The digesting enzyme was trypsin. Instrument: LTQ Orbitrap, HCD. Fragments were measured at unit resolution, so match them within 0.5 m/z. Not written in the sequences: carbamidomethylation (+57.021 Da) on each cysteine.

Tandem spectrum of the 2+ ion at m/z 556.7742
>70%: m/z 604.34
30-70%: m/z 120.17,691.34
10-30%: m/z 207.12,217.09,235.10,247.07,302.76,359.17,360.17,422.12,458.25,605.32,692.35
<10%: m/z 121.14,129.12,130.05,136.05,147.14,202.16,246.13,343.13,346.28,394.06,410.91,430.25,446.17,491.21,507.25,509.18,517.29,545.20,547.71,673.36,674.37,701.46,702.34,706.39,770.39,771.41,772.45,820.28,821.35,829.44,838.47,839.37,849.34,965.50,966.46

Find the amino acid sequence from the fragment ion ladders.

The precursor, m/z 556.7742 with charge state 2+, has neutral mass 1111.534 Da.

The y series goes from the C-terminus, and its starting value is water plus a proton (19.018):
y1 147.14: +128.12 = K/Q
y2 246.13: +98.99 = V
y3 360.17: +114.04 = N
y4 507.25: +147.08 = F
y5 604.34: +97.09 = P
y6 691.34: +87.00 = S
y7 838.47: +147.13 = F
Beyond the last y ion, up to the whole peptide (MH+): 274.07 = perhaps C(+57.02) + N, or H + H (order unknown)

The b ladder begins at 1.007 (a proton) and is read from the N-terminus:
b(n) 422.12: +421.11 = a gap (residues unknown)
b(n) 509.18: +87.06 = S
b(n) 966.46: +457.28 = a gap (residues unknown)
What is left from the last b ion to MH+ less water: 128.07 = K/Q

Combined: <gap 274.07>FSPFNV(K/Q). These steps give only the mass of each gap.

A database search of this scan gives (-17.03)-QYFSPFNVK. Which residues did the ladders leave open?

- (-17.03)-QY: calculated 274.095, observed 274.07
Its calculated mass is 1111.534 Da, and the precursor gives 1111.534.

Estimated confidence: near certain
Annotation: 120.17 imm(F) | 129.12 y1-18 | 136.05 imm(Y) | 147.14 y1 | 246.13 y2 | 247.07 a2 | 302.76 y5^2 | 343.13 y3-17 | 346.28 y6^2 | 360.17 y3 | 394.06 a3 | 422.12 b3 | 491.21 b4-18 | 507.25 y4 | 509.18 b4 | 547.71 p-18^2 | 604.34 y5 | 605.32 y5+i | 673.36 y6-18 | 691.34 y6 | 692.35 y6+i | 821.35 y7-17 | 838.47 y7 | 849.34 b7-18 | 966.46 b8